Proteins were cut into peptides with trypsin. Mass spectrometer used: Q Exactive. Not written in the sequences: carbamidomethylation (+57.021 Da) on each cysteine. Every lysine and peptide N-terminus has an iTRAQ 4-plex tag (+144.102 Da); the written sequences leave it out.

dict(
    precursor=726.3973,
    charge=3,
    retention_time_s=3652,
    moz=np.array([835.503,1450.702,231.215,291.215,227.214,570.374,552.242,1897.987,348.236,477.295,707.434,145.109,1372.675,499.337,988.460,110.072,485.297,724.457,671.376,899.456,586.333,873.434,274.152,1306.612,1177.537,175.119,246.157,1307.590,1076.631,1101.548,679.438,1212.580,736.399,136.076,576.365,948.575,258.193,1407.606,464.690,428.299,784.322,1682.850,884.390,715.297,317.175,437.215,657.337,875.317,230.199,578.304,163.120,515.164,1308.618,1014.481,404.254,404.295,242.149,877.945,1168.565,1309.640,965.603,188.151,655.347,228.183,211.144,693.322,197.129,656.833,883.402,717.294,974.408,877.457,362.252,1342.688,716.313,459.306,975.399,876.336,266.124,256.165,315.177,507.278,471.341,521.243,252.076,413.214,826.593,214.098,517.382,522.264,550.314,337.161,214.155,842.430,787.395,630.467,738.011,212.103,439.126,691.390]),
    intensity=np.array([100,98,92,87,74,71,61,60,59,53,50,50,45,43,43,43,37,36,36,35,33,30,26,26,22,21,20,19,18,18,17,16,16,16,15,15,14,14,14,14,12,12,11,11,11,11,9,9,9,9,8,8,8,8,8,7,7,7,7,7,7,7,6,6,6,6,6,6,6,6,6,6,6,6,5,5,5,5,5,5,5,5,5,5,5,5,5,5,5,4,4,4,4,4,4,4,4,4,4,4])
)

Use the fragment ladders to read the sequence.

Converting the precursor at m/z 726.3973 (3+) to neutral mass gives 2176.170 Da.

With water plus a proton (19.018) as the starting point, the y ladder from the C-terminus reads:
y1 291.215: +272.197 = K(+144.10)
y2 348.236: +57.021 = G
y3 485.297: +137.061 = H
y4 671.376: +186.079 = W
y6 873.434: +202.058 = a gap (could be A + M, or D + S, in either order)
y7 988.460: +115.026 = possibly D
y8 1101.548: +113.088 = L/I
y10 1342.688: +241.140 = a gap (could be L/I + Q, in either order)
Remaining mass between the last y ion and MH+: 834.49 = unidentified residues

b ions in order from the N-terminus, measured from a proton (1.007):
b1 258.193: +257.186 = L/I with the terminal +144.10
b3 428.299: +170.106 = a gap (could be A + V, or G + L/I, in either order)
b4 499.337: +71.038 = A
b5 570.374: +71.037 = A
b6 707.434: +137.060 = H
b8 948.575: +241.141 = a gap (could be L/I + Q, in either order)
b9 1076.631: +128.056 = Q

Given the precursor mass, the b ion at 707.434 and the y ion at 1342.688 break bonds that are 128.06 apart: Q
Given the precursor mass, the b ion at 948.575 and the y ion at 1342.688 break bonds that are 113.08 apart: L/I

The steps fix L[170.106]AAHQLQL[115.026][202.058]WHGK, where a mass stands for residues that they leave open. Leu and Ile weigh the same, so both are written L.

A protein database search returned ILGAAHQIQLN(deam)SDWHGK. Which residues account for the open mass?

170.106 Da is LG, whose residues add up to 170.106.
115.026 Da is N(deam), whose residues add up to 115.027.
202.058 Da is SD, whose residues add up to 202.059.
Whole peptide: calculated 2176.163 Da, measured 2176.170.

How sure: almost certain
Fragment assignments: 110.07 is immonium H; 145.11 is tag ion; 230.20 is a_1; 242.15 is int. LGA; 258.19 is b_1; 291.22 is y_1; 337.16 is int. AHQ; 348.24 is y_2; 428.30 is b_3; 471.34 is a_4; 485.30 is y_3; 499.34 is b_4; 570.37 is b_5; 671.38 is y_4; 679.44 is a_6; 707.43 is b_6; 873.43 is y_6; 948.58 is b_8; 988.46 is y_7; 1076.63 is b_9; 1101.55 is y_8; 1212.58 is y_9-NH3; 1342.69 is y_10